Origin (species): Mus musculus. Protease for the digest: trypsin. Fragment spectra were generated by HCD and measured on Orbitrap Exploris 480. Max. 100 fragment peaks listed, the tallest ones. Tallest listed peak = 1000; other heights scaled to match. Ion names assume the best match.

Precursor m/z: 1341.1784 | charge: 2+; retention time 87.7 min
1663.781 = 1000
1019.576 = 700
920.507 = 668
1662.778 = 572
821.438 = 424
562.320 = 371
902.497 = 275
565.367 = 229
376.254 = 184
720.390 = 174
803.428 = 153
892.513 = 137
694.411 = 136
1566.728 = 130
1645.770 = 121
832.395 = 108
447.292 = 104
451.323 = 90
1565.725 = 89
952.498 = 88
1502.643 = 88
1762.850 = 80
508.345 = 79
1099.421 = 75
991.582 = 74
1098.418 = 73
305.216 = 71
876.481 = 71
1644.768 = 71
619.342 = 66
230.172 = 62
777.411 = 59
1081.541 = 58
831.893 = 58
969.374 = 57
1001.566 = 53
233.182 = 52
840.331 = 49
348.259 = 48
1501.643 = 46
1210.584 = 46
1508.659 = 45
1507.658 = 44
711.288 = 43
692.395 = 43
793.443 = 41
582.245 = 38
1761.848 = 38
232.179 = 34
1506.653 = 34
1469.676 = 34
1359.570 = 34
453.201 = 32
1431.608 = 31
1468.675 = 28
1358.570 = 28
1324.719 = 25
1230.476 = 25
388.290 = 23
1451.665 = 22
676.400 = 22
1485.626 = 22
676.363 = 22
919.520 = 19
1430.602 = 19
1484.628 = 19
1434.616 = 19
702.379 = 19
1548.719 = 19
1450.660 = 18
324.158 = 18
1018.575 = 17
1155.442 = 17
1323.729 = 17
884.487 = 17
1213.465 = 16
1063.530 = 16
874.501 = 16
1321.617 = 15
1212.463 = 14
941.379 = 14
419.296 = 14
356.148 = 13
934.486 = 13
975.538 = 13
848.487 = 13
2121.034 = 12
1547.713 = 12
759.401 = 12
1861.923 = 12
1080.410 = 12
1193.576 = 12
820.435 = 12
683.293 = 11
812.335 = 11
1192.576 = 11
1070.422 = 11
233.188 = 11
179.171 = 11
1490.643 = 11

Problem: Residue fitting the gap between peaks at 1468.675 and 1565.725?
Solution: Between the peaks lies a gap of 97.050, matching proline (P), for which the residue mass is 97.053.

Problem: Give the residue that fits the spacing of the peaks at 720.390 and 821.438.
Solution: Difference 101.048, in line with threonine (T) (residue mass 101.048).

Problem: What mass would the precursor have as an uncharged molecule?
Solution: Using (m/z − 1.00728) × 2, the mass is 2680.342 Da.

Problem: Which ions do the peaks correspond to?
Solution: 305.216 -> whole tag, 324.158 -> PPE internal, 348.259 -> a1, 356.148 -> PEE internal, 376.254 -> b1, 419.296 -> a2, 447.292 -> b2, 451.323 -> y1, 453.201 -> PPEE internal, 508.345 -> y2, 562.320 -> b3, 565.367 -> y3, 582.245 -> PPEEE internal, 619.342 -> b4, 676.400 -> y4-H2O, 692.395 -> a5, 694.411 -> y4, 702.379 -> b5-H2O, 711.288 -> PPEEEE internal, 720.390 -> b5, 793.443 -> a6, 803.428 -> b6-H2O, 821.438 -> b6, 831.893 -> y12²⁺, 832.395 -> y12²⁺ iso1, 892.513 -> a7, 902.497 -> b7-H2O, 920.507 -> b7, 934.486 -> y6-H2O, 952.498 -> y6, 991.582 -> a8, 1001.566 -> b8-H2O, 1019.576 -> b8, 1063.530 -> y7-H2O, 1081.541 -> y7, 1192.576 -> y8-H2O, 1193.576 -> y8-H2O iso1, 1210.584 -> y8, 1321.617 -> y9-H2O, 1324.719 -> b11-H2O, 1450.660 -> y10-H2O, 1451.665 -> y10-H2O iso1, 1468.675 -> y10, 1469.676 -> y10 iso1, 1547.713 -> y11-H2O, 1548.719 -> y11-H2O iso1, 1565.725 -> y11, 1566.728 -> y11 iso1, 1644.768 -> y12-H2O, 1645.770 -> y12-H2O iso1, 1662.778 -> y12, 1663.781 -> y12 iso1, 1761.848 -> y13

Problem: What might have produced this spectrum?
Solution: (tmtpro)-AADGTTVVPPEEEEEEEGGK(tmtpro)
Chance of being right: 0.99